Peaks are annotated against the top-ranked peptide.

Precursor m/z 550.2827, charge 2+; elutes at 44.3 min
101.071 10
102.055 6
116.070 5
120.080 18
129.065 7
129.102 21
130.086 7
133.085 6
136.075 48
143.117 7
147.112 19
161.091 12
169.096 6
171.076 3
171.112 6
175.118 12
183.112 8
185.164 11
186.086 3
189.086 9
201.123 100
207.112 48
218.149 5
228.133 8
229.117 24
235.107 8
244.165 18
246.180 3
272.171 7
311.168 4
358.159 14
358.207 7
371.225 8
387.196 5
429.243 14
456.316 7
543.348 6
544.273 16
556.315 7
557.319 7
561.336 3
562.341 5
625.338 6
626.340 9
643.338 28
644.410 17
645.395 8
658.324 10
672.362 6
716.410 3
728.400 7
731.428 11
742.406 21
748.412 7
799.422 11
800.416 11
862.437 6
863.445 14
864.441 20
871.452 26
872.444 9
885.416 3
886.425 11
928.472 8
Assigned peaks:
201.123 a2
643.338 y6
871.452 y8
229.117 b2
129.102 y1-H2O
742.406 y7
147.112 y1
244.165 y2
544.273 y5
429.243 y4
358.159 b3
130.086 y1-NH3
358.207 y3
102.055 imm(E)
Peptide candidates:
1) DIEVVDANPK: 99%
Chemical formula: C47H78N12O18; Monoisotopic mass: 1098.5557 Da; Error: -4.4 ppm; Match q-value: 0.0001; Protein's organism: Vibrio cholerae

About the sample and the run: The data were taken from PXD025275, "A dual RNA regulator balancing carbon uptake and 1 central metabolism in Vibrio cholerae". Organism of origin: Vibrio cholerae O1 biovar El Tor str. N16961. Sample details: material: cell lysate immunoprecipitate; genotype: wild type with empty vector control; treatment: anti-FLAG pull-down; medium: LB; time: mid-log phase. Protein digestion was performed with trypsin. Acquisition: HCD on Q Exactive Plus.